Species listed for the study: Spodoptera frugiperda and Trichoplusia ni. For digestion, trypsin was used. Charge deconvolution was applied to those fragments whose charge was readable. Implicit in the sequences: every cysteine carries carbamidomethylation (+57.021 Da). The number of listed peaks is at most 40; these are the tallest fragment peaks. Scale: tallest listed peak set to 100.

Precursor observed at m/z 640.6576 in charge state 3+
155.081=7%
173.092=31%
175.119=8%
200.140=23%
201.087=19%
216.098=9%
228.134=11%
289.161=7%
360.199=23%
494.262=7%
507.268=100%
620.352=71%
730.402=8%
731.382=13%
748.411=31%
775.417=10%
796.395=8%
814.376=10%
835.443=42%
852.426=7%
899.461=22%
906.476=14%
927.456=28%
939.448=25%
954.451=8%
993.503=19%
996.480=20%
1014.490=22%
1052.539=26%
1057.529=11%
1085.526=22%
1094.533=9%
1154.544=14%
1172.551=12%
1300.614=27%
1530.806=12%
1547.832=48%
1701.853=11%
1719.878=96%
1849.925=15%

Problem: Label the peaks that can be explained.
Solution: 175.119 y1; 289.161 y2; 360.199 y3; 507.268 y4; 620.352 y5; 748.411 y6; 835.443 y7; 906.476 y8; 993.503 y9; 1547.832 y14; 1719.878 y16; 201.087 b2; 814.376 b8; 927.456 b9; 1014.490 b10; 1085.526 b11; 1172.551 b12; 1300.614 b13; 731.382 y6-NH3; 1530.806 y14-NH3; 1701.853 y16-H2O; 996.480 b10-H2O; 1154.544 b12-H2O; 173.092 a2; 899.461 a9; 1057.529 a11; 216.098 internal SQ

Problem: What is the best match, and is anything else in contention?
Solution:
  AEGDLRDGLSASQIFANR (confidence 99%)

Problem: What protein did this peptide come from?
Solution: Inosine-5'-monophosphate dehydrogenase (LOC113508532, A0A7E5X472, Trichoplusia ni), residues 5 to 22.